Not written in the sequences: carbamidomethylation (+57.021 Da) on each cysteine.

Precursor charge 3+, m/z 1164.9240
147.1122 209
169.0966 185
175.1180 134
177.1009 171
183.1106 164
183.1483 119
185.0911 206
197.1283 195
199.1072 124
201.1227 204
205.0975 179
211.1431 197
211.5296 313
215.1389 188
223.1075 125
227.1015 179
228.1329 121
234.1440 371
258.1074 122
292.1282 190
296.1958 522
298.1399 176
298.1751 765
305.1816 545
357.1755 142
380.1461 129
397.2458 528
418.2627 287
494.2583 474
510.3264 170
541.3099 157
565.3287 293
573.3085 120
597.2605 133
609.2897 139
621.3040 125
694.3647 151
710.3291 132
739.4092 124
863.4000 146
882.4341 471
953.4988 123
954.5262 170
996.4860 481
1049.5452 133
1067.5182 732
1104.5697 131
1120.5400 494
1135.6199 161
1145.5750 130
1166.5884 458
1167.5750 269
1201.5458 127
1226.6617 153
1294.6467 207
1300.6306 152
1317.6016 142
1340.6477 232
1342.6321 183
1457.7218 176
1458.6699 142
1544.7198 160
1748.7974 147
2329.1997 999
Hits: {"VTLINESPVLSYTDLVGFSYQVANGMEFLASK": "good, 90%"}
Monoisotopic mass: 3491.7534 Da
Precursor mass error: -0.9 ppm
Residues the ladder does not order: V1-T2, L3-V16, G17-F18, G25-M26
Interpreted peaks:
147.11  y1
183.11  b2-H2O
201.12  b2
234.14  y2
292.13  internal-GFS
296.20  b3-H2O
305.18  y3
357.18  internal-INE
380.15  internal-YTD
397.25  internal-SPVL
418.26  y4
565.33  y5
694.36  y6
739.41  b7-H2O
882.43  y8
996.49  y9
1067.52  y10
1135.62  b11-H2O
1166.59  y11
1294.65  y12
1457.72  y13
1544.72  y14
1748.80  y16

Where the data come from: Organism of origin: Cricetulus griseus. The sample: strain: CHO cells; material: cells; extract: membrane fraction. enzyme=trypsin. Analysis was carried out on Q Exactive HF. The peak lists were processed by MaxQuant, which moves fragments of known charge to their 1+ m/z.